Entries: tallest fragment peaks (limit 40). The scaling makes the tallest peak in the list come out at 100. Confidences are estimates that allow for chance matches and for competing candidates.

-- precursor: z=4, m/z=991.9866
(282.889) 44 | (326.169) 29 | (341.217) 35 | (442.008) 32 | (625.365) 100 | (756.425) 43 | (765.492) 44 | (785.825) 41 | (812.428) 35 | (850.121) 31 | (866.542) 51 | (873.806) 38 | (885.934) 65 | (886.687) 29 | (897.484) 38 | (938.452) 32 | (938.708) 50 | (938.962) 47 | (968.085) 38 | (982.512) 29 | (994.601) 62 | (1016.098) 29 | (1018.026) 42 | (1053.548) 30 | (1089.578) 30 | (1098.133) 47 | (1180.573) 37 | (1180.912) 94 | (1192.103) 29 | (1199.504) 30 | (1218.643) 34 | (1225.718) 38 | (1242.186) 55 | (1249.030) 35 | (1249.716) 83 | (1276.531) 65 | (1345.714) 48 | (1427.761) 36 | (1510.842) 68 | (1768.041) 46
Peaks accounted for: y(7) = 765.492; y(8) = 866.542; y(33)^4 = 938.452; y(33)^4 13C = 938.708; y(33)^4 13C2 = 938.962; y(9) = 994.601; y(18)-NH3^2 = 1016.098; y(19)^2 = 1098.133; y(31)^3 = 1180.573; y(31)^3 13C = 1180.912; b(21)^2 = 1199.504; b(22)^2 = 1249.030
Best hit: DVPNPNQEDDDDEGETFNPLRVDVFLQTLLHLAAK, 60%

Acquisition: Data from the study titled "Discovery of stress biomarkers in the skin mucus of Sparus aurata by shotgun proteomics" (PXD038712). The sample was sourced from Sparus aurata. The sample: material: skin mucus; treatment: hypoxia. Peptides were produced with trypsin as the protease. For these measurements the instrument was Q Exactive.